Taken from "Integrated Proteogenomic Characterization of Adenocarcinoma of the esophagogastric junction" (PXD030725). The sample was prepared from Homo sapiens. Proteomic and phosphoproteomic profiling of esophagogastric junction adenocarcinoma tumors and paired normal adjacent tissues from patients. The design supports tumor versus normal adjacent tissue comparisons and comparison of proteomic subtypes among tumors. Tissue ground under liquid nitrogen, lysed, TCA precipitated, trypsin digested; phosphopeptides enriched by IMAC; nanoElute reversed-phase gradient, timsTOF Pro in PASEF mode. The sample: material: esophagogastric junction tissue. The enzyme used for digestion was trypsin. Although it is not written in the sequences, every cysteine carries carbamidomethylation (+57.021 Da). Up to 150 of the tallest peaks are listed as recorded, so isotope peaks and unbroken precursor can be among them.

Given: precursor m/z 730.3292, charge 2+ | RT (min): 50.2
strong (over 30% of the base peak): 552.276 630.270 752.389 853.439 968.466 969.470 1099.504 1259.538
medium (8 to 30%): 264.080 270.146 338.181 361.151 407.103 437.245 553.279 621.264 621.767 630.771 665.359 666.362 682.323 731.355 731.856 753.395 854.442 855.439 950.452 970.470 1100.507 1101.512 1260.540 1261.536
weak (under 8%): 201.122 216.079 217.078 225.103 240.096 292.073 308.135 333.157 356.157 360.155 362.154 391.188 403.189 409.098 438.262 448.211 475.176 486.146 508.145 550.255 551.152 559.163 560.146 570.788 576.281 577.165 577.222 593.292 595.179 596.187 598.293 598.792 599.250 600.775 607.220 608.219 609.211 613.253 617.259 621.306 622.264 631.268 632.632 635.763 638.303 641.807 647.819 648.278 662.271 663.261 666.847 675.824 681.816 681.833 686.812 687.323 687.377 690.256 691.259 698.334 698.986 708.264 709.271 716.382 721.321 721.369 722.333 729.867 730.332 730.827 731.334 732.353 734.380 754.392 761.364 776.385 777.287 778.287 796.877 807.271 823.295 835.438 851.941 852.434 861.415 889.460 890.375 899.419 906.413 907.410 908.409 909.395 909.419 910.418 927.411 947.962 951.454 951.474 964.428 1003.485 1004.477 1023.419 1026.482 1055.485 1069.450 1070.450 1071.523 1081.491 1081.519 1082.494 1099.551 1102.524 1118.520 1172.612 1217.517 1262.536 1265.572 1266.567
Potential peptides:
1. SLCMDTSLDVYR - 0.99
Molecular formula: C60H98N16O22S2; Calculated monoisotopic mass: 1458.6483 Da; Precursor error: -3.0 ppm; Protein: Dehydrogenase/reductase SDR family member 7 (DHRS7, Q9Y394); Location: 145-156; Organism: Homo sapiens
What each peak is:
338.18 → y2
437.25 → y3
552.28 → y4
665.36 → y5
752.39 → y6
853.44 → y7
968.47 → y8
1099.50 → y9
550.26 → y9²⁺
1259.54 → y10
630.27 → y10²⁺
686.81 → y11²⁺
201.12 → b2
361.15 → b3
607.22 → b5
708.26 → b6
1023.42 → b9
734.38 → y6-H2O
950.45 → y8-H2O
1081.49 → y9-H2O
621.26 → y10-H2O²⁺
690.26 → b6-H2O
777.29 → b7-H2O
890.38 → b8-H2O
333.16 → a3
721.32 → precursor-H2O²⁺
730.33 → precursor²⁺
407.10 → int. CMD
362.15 → b3 iso1
553.28 → y4 iso1
608.22 → b5 iso1
621.77 → y10-H2O²⁺ iso1
622.26 → y10-H2O²⁺ iso2
630.77 → y10²⁺ iso1
631.27 → y10²⁺ iso2
666.36 → y5 iso1
691.26 → b6-H2O iso1
709.27 → b6 iso1
730.83 → precursor²⁺ iso1
731.33 → precursor²⁺ iso2
753.40 → y6 iso1
754.39 → y6 iso2
778.29 → b7-H2O iso1
854.44 → y7 iso1
855.44 → y7 iso2
951.45 → y8-H2O iso1
969.47 → y8 iso1
970.47 → y8 iso2
1082.49 → y9-H2O iso1
1100.51 → y9 iso1
1101.51 → y9 iso2
1102.52 → y9 iso3
1260.54 → y10 iso1
1261.54 → y10 iso2
1262.54 → y10 iso3